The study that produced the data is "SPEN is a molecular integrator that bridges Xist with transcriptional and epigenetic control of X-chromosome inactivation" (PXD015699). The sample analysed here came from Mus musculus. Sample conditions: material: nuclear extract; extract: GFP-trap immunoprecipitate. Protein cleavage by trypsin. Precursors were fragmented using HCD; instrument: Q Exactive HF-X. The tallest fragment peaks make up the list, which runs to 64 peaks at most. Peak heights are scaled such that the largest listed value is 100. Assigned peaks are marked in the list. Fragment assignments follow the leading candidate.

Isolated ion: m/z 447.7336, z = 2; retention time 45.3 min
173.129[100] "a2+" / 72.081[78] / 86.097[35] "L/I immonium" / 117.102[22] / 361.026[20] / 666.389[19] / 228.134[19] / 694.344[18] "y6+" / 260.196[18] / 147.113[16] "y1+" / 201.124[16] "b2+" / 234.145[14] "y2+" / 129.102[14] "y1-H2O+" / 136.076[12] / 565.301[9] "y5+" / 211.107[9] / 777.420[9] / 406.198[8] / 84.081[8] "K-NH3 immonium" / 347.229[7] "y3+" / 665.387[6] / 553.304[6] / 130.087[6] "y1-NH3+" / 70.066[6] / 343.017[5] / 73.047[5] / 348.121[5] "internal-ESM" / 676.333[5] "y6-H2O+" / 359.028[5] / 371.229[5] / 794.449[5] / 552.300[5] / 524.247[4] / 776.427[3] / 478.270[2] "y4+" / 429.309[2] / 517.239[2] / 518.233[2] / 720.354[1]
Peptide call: SLESMLSK, firm, 99%
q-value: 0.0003 | Protein: Protein TASOR (Tasor, Q69ZR9) | Position in protein: 254-261 | Species: Mus musculus | Residues whose order the peaks leave open: S1-L2